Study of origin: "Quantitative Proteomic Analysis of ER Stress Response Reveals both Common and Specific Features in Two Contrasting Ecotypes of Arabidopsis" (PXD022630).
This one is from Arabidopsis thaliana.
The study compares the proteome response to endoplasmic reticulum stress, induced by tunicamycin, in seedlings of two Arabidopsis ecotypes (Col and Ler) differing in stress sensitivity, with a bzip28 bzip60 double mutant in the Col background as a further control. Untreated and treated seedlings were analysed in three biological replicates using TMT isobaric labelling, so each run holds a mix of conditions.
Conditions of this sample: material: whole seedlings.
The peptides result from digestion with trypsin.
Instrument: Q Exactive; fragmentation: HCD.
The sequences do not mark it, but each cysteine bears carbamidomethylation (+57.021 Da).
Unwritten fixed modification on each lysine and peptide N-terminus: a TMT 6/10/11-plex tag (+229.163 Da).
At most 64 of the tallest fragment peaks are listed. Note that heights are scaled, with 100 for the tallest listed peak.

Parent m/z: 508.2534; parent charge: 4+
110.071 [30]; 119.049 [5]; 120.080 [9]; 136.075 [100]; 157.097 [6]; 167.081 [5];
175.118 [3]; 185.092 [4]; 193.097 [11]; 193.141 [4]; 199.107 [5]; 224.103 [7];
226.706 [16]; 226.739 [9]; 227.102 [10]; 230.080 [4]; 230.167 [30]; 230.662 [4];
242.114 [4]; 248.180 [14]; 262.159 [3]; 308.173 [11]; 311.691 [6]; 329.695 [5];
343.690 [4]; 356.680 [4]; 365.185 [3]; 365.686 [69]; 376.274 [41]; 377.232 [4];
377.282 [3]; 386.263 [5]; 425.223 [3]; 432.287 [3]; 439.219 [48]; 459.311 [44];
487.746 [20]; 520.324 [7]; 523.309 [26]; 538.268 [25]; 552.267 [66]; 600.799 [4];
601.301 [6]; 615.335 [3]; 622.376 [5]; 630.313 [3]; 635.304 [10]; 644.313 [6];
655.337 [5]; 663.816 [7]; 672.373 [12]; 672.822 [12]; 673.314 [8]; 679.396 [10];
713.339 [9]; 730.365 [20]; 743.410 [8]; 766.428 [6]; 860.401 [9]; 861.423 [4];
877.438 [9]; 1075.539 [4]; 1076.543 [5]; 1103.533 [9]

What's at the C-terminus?
Lysine (K)

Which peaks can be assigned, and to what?
376.274: y1
523.309: y2
262.159: y2²⁺
343.690: y3²⁺
386.263: b1
615.335: b3
308.173: b3²⁺
730.365: b4
365.686: b4²⁺
877.438: b5
439.219: b5²⁺
487.746: b6²⁺
1103.533: b7
552.267: b7²⁺
600.799: b8²⁺
644.313: b9²⁺
672.822: b10²⁺
459.311: y2-CH4SO
622.376: y3-CH4SO
311.691: y3-CH4SO²⁺
679.396: y4-CH4SO
766.428: y5-CH4SO
713.339: b4-NH3
356.680: b4-H2O²⁺
860.401: b5-NH3
635.304: b9-H2O²⁺
663.816: b10-H2O²⁺
1075.539: a7
157.097: int PS-CO
167.081: int PS-H2O
185.092: int PS
199.107: int PE-CO
224.103: int PSG-H2O
227.102: int PE
230.080: int ND
242.114: int PSG
120.080: imm(F)
136.075: imm(Y)
230.167: tag ion
377.282: y1 M+1
601.301: b8²⁺ M+1
673.314: b10²⁺ M+1

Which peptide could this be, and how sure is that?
{"RNDDFPEPSGYM(ox)K": "99%"}